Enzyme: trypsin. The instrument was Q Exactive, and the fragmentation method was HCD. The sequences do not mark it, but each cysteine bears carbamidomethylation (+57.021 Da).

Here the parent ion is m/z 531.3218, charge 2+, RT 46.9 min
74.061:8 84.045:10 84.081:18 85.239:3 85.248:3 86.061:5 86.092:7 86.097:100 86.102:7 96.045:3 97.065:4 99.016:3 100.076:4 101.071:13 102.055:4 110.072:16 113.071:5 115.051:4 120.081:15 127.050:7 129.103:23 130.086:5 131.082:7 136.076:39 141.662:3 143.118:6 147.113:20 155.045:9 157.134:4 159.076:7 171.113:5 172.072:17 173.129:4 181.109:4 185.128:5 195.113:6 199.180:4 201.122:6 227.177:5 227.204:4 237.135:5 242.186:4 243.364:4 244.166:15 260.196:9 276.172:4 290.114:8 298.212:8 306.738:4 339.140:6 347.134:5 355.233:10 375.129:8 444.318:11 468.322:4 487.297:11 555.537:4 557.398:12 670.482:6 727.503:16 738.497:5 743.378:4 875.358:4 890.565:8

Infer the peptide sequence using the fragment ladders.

With m/z 531.3218 and charge 2+, the precursor has a neutral mass of 1060.629 Da.

y series, read from the C-terminus, beginning at water plus a proton (19.018):
y1 147.113: +128.095 = K
y2 260.196: +113.083 = L/I
y4 444.318: +184.122 = a gap consistent with A + L/I
y5 557.398: +113.080 = L/I
y6 670.482: +113.084 = L/I
y7 727.503: +57.021 = G
y8 890.565: +163.062 = Y
Last y ion to whole peptide (MH+): 171.07 = a gap consistent with G + N

So far the sequence reads <gap 171.07>YGLL<gap 184.122>LK, with masses in place of the unread parts. L stands for leucine or isoleucine, which have the same mass.

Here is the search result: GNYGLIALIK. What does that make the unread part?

Gap 171.07 -> GN (171.064)
Gap 184.122 -> AL (184.121)
Calculated mass 1060.628 Da; observed 1060.629 Da.

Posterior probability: 0.99
Marked peaks: immonium K-17 = 84.081, immonium L/I = 86.097, y1-18 = 129.103, y1-17 = 130.086, immonium Y = 136.076, int(GL-28) = 143.118, y1 = 147.113, b2-17 = 155.045, int(IA-28) = 157.134, int(GL) = 171.113, b2 = 172.072, int(IA) = 185.128, int(LI-28) = 199.180, int(LI) = 227.177, y2-18 = 242.186, y2 = 260.196, int(LIA) = 298.212, int(GLIA) = 355.233, b4-17 = 375.129, y4 = 444.318, y5 = 557.398, y6 = 670.482, y7 = 727.503, y8 = 890.565